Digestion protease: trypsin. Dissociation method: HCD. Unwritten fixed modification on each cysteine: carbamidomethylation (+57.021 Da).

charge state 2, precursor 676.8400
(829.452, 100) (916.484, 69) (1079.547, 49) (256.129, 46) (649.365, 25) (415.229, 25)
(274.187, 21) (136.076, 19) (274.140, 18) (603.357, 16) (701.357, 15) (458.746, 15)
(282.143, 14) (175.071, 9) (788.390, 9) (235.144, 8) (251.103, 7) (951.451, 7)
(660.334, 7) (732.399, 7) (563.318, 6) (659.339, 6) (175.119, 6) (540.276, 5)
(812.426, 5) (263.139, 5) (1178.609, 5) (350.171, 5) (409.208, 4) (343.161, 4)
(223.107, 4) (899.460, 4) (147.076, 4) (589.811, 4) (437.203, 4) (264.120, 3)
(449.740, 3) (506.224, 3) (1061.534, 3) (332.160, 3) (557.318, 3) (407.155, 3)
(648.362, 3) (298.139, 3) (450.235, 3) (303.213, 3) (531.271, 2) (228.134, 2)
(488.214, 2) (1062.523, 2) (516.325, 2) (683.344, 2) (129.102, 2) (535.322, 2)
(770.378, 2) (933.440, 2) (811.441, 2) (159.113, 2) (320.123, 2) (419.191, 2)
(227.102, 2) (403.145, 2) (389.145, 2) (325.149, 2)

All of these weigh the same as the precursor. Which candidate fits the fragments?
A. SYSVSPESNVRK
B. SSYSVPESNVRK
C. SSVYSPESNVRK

C; SSVYSPESNVRK.

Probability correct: 0.90
Explained peaks: 303.21 (y2) | 516.33 (y4) | 603.36 (y5) | 732.40 (y6) | 829.45 (y7) | 415.23 (y7²⁺) | 916.48 (y8) | 458.75 (y8²⁺) | 1079.55 (y9) | 540.28 (y9²⁺) | 1178.61 (y10) | 589.81 (y10²⁺) | 175.07 (b2) | 274.14 (b3) | 437.20 (b4) | 129.10 (y1-H2O) | 811.44 (y7-H2O) | 812.43 (y7-NH3) | 899.46 (y8-NH3) | 449.74 (y8-H2O²⁺) | 450.24 (y8-NH3²⁺) | 1061.53 (y9-H2O) | 1062.52 (y9-NH3) | 531.27 (y9-H2O²⁺) | 256.13 (b3-H2O) | 419.19 (b4-H2O) | 506.22 (b5-H2O) | 147.08 (a2) | 409.21 (a4) | 223.11 (internal YS-CO) | 227.10 (internal PE) | 235.14 (internal VY-CO) | 251.10 (internal YS) | 263.14 (internal VY) | 332.16 (internal SVY-H2O) | 350.17 (internal SVY) | 683.34 (internal PESNVR) | 136.08 (Imm-Y)